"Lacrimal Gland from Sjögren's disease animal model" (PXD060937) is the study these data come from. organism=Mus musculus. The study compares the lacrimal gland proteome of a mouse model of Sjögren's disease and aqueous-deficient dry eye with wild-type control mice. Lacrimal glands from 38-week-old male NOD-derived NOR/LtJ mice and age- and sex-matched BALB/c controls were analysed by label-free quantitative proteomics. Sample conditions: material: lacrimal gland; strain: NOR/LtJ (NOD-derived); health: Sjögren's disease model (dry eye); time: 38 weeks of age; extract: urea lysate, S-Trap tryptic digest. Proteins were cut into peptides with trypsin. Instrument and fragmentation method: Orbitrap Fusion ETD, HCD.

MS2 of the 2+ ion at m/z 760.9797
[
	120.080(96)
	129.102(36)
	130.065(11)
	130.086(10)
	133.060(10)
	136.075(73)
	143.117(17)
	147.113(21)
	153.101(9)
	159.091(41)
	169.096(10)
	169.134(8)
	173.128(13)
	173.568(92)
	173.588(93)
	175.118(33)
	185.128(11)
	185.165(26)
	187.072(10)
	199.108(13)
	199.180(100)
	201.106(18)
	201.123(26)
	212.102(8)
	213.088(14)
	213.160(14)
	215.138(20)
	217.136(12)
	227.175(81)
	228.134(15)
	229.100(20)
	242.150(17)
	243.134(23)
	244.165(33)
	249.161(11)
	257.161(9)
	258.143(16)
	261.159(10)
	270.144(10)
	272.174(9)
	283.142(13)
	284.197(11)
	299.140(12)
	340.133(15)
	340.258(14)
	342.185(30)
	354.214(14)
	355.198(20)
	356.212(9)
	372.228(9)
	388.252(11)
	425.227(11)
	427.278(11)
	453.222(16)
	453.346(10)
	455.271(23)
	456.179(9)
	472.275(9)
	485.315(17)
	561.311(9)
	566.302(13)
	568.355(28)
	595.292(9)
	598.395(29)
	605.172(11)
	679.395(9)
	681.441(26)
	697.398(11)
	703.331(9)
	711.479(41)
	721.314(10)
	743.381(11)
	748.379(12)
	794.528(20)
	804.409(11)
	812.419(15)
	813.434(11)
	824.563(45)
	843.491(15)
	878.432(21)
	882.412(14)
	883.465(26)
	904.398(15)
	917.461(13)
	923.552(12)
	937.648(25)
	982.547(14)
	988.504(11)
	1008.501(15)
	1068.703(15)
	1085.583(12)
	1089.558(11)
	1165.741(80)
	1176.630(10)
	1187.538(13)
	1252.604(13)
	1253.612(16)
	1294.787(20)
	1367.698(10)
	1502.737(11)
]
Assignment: ILEPMLLLLLQPK 99%
Modifications: none | Monoisotopic mass: 1519.9412 Da | Bonds covered: 11 of 12 | Protein match: Protein DOP1B (Dop1b, Q3UHQ6) | Position in protein: 993-1005 | Neutral mass: 1519.945 Da | Order not fixed by the main ion series: none
Fragment assignments: 129.102 y1-H2O, 130.086 y1-NH3, 147.113 y1, 199.180 a2, 227.175 b2, 244.165 y2, 340.258 internal LLL, 342.185 internal PML, 354.214 y3-H2O, 355.198 y3-NH3, 356.212 b3, 372.228 y3, 453.346 internal LLLL, 455.271 internal PMLL, 485.315 y4, 566.302 b5-H2O, 568.355 internal PMLLL, 598.395 y5, 679.395 b6-H2O, 681.441 internal PMLLLL, 697.398 b6, 711.479 y6, 824.563 y7, 923.552 b8, 937.648 y8, 1068.703 y9, 1165.741 y10, 1294.787 y11